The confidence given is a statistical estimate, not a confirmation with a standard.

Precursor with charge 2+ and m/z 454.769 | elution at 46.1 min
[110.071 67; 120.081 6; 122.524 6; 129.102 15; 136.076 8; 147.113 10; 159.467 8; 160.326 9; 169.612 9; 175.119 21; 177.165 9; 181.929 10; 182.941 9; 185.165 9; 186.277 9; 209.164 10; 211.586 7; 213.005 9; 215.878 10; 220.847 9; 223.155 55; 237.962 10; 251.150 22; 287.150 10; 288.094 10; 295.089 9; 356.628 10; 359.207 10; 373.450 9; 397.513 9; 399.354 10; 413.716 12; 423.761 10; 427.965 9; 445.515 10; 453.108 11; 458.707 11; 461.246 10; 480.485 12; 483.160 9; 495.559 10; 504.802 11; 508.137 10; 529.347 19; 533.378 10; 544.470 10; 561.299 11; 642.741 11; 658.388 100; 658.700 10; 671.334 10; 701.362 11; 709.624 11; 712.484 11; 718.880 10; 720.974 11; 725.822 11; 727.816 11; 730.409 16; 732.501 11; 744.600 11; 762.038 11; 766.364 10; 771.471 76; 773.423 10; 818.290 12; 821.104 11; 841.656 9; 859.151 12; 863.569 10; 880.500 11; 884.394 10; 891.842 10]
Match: HIEQLLR
Probability: 0.55
Competing matches: none
Precursor neutral mass: 907.523 Da
Peak identities:
y5: 658.39
y6: 771.47
imm. H: 110.07
a2: 223.16
b2: 251.15
y1: 175.12
y4: 529.35

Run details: Sample: Chlamydomonas reinhardtii. Recorded for this sample: material: soluble secretome of mating gametes; extract: SDS-PAGE gel slice, tryptic digest. For digestion, trypsin was used. The mass spectrometer was Orbitrap Fusion.